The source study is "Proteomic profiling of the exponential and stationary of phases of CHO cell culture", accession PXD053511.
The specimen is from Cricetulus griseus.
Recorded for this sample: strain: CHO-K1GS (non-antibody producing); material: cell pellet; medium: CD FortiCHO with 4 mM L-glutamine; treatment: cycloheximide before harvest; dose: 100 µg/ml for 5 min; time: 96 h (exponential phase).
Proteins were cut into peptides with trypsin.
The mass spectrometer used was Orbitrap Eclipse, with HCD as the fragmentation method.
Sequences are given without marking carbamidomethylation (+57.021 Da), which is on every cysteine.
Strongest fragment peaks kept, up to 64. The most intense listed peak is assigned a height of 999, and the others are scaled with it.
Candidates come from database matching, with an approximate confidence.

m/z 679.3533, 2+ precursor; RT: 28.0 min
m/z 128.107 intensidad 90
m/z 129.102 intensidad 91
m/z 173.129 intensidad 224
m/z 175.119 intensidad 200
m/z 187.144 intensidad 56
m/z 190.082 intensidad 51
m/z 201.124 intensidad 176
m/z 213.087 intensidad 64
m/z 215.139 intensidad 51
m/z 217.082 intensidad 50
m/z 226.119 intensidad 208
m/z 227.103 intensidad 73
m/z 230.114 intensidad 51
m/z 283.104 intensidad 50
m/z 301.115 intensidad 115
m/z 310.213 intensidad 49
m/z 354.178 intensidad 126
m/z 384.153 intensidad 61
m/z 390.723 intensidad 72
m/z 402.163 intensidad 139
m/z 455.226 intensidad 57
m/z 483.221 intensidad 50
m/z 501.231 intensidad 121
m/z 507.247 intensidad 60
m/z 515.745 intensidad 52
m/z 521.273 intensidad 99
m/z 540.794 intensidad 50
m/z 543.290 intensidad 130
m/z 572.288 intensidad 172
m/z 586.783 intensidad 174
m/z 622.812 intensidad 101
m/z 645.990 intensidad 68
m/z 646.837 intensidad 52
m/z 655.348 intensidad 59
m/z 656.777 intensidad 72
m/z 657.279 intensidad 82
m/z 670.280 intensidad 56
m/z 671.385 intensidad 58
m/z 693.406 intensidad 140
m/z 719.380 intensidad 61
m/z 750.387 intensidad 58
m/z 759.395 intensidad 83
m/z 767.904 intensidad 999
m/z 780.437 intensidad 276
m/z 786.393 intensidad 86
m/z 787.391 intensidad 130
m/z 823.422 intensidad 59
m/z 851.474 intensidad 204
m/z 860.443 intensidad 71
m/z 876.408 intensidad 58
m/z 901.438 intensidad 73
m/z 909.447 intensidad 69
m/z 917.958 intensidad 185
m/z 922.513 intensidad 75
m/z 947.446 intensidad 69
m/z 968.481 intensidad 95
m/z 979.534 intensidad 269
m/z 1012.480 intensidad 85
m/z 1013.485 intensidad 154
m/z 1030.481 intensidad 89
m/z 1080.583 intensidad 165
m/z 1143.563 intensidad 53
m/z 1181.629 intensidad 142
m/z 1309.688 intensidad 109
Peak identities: y1 = 175.119; a2 = 187.144; b2 = 215.139; b3-H2O = 310.213; y9++ = 515.745; y5 = 543.290; b5 = 572.288; y11++ = 622.812; y6 = 671.385; y8 = 901.438; y9-H2O = 1012.480; y9 = 1030.481; y10 = 1143.563
Candidates, best first:
* LTIEDDKPAAER, secure, 99%
Precursor mass error: +2.6 ppm; Explained intensity: 16%; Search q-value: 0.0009; Precursor neutral mass: 1356.692 Da